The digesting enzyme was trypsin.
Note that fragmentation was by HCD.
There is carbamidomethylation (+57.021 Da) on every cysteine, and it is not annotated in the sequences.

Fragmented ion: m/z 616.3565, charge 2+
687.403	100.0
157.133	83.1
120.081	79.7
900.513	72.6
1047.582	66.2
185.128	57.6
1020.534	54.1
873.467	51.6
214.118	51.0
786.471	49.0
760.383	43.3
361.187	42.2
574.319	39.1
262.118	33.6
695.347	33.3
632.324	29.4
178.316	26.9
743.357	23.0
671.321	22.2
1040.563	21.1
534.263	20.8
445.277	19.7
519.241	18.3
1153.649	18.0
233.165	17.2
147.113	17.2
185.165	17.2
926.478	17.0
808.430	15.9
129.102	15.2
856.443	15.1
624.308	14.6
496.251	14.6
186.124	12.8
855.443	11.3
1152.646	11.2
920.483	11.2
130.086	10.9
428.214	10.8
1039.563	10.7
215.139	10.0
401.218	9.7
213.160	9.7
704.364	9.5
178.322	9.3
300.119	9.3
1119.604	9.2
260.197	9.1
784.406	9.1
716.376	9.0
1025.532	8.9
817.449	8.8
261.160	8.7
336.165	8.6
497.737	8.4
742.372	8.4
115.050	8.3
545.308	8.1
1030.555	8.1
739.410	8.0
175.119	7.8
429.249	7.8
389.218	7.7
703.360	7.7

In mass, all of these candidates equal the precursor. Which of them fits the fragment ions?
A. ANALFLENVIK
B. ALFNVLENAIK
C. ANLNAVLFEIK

Choose B, ALFNVLENAIK. Matches among the b and y ions: 2 for A, 10 for B and 2 for C.

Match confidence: high
Peak annotations: 147.113 = y1 +K, 260.197 = y2 +I, 445.277 = y4 +NA, 574.319 = y5 +E, 687.403 = y6 +L, 786.471 = y7 +V, 900.513 = y8 +N, 1047.582 = y9 +F, 185.128 = b2 +AL, 545.308 = b5 +FNV, 129.102 = y1-H2O, 130.086 = y1-NH3, 1030.555 = y9-NH3, 157.133 = a2, 185.165 = int. VL-CO, 186.124 = int. NV-CO, 213.160 = int. VL, 214.118 = int. NV, 233.165 = int. LF-CO, 261.160 = int. LF, 262.118 = int. FN, 361.187 = int. FNV, 428.214 = int. LENA, 120.081 = imm F